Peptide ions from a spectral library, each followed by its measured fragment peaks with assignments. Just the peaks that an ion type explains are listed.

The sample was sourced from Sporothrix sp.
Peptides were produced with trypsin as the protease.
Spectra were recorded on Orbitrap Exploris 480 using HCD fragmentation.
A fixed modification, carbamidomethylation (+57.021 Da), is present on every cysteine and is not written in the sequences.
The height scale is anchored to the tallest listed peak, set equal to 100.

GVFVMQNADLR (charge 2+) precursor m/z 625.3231
120.081 87 imm. F
129.102 100 a(2)
157.097 11 b(2)
158.093 7 y(1)-NH3
175.119 55 y(1)
288.203 20 y(2)
304.166 16 b(3)
588.314 13 y(5)
716.370 11 y(6)
847.414 29 b(8)
946.479 13 y(8)
Conf.: 99%

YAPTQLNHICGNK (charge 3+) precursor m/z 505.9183
129.102 79 y(1)-H2O
130.087 18 y(1)-NH3
133.043 15 imm. C(cam)
136.076 100 imm. Y
147.113 29 y(1)
207.113 41 a(2)
231.098 12 y(4)-NH3^2+
235.109 12 b(2)
244.130 22 y(2)-NH3
261.157 7 y(2)
427.884 7 y(11)^3+
478.208 11 y(4)
533.762 7 y(9)-NH3^2+
591.289 7 y(5)
592.796 10 y(10)^2+
641.332 10 y(11)^2+
842.404 9 y(7)
955.481 7 y(8)
Conf.: 99%